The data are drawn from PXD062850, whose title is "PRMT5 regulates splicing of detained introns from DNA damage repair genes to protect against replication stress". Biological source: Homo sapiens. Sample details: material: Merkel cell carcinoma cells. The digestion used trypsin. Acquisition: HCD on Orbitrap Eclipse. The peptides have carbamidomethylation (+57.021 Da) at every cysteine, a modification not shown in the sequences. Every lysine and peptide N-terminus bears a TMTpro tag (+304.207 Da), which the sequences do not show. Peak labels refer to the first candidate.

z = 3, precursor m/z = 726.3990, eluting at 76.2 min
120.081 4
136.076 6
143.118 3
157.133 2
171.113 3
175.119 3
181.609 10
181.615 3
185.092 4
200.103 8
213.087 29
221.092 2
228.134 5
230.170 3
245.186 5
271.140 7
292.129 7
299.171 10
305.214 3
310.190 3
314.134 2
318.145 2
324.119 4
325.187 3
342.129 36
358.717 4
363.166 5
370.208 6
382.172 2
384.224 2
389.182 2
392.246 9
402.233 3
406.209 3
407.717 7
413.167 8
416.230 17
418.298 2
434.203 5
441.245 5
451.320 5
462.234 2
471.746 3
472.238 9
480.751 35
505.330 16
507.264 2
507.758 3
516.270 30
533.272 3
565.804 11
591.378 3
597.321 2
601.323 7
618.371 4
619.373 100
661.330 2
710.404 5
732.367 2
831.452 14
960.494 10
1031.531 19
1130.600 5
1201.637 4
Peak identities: 245.186 -> y2 +IL; 392.246 -> b1 +S; 505.330 -> b2 +I; 619.373 -> b3 +N; 831.452 -> b5 +PD; 960.494 -> b6 +E; 1031.531 -> b7 +A; 1130.600 -> b8 +V; 1201.637 -> b9 +A; 591.378 -> a3; 200.103 -> internal-GAA; 271.140 -> internal-QAA; 292.129 -> internal-AYG; 299.171 -> internal-AVQ; 324.119 -> internal-PDE-H2O; 325.187 -> internal-INP; 342.129 -> internal-PDE; 363.166 -> internal-AYGA; 370.208 -> internal-AAVQ; 384.224 -> internal-QAAI; 413.167 -> internal-PDEA; 136.076 -> immonium Y; 305.214 -> cleaved tag
First choice: SINPDEAVAYGAAVQAAIL (99%)
Elemental formula: C91[13C]7H158N22[15N]2O31; Monoisotopic mass: 2176.1700 Da; Precursor error: +2.4 ppm; Intensity explained: 53%; Bond coverage: 9 of 18; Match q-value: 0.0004; Observed mass: 2176.175 Da; Order not shown by the fragments: P4-D5, Y10-A17